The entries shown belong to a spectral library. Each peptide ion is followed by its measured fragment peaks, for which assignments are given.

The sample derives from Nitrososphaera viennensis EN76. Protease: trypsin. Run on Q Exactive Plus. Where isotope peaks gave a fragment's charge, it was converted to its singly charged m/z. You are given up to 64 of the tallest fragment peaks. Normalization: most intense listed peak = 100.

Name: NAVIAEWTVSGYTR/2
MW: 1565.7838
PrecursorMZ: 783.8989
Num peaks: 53
129.102 3
141.066 4
158.092 20 a2
159.092 2 imm. W
175.119 9 y1
185.129 3 int(IA)
185.165 9 int(VI-28)
186.087 45 b2
213.160 6 int(VI)
215.139 7
222.922 1
226.119 3
229.118 3
243.134 48
257.160 14 a3
267.145 5 b3-18
268.129 8 b3-17
276.166 3 y2
284.198 3 int(AVI)
285.156 93 b3
299.171 2
314.172 3 int(IAE)
342.202 37
356.194 2
370.208 3
386.168 1
398.240 9 b4
424.256 1
427.293 2
469.277 3 b5
478.242 1 y4-18
485.235 2
496.251 10 y4
521.229 3
583.282 16 y5
591.320 2
598.319 2 b6
634.314 3
682.352 13 y6
771.374 5
969.479 41 y8
1014.497 6
1080.516 3 y9-18
1094.527 1
1098.521 34 y9
1111.546 100 b11-17
1151.544 3 y10-18
1169.559 57 y10
1224.630 6
1264.643 1 y11-18
1282.642 67 y11
1323.699 2
1381.711 11 y12
Certainty: firm

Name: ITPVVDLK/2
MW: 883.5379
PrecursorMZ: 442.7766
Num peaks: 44
66.904 2
69.070 3
70.066 24 imm. P
72.081 12 imm. V
72.625 2
74.061 6 imm. T
80.050 100
84.081 5 imm. K-17
86.097 91 imm. L/I
97.416 6
98.622 2
102.073 2
110.071 3
129.102 15 y1-18
138.064 2
142.123 19
144.424 2
147.113 12 y1
148.016 2
149.045 2
157.135 2
163.528 2
169.134 27
187.144 50 a2
197.128 20 b2-18
215.139 25 b2
221.085 4
222.836 4
239.094 15
257.580 2
260.197 46 y2
296.196 5 int(PVV)
299.594 2
335.710 18 y6^2
337.904 2
354.039 2
355.070 2
375.222 5 y3
411.223 30 int(PVVD)
428.137 3
474.291 17 y4
524.307 5 int(PVVDL)
573.362 6 y5
670.408 32 y6
Certainty: firm

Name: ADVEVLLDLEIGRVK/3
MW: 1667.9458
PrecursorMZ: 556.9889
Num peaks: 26
129.430 16
141.066 21
159.077 23 a2
164.160 17
187.072 58 b2
187.107 20
187.284 17
194.123 19
201.123 35 int(VE-28)
213.160 35 int(VL)
215.866 20
218.439 19
229.118 56 int(VE)
337.486 18
342.202 31 int(EVL)
385.226 20
403.838 20
459.299 21 y4
501.970 19
572.390 42 y5
578.358 39 y10^2
701.435 40 y6
811.940 20
814.517 39 y7
929.539 100 y8
1256.104 22
Certainty: firm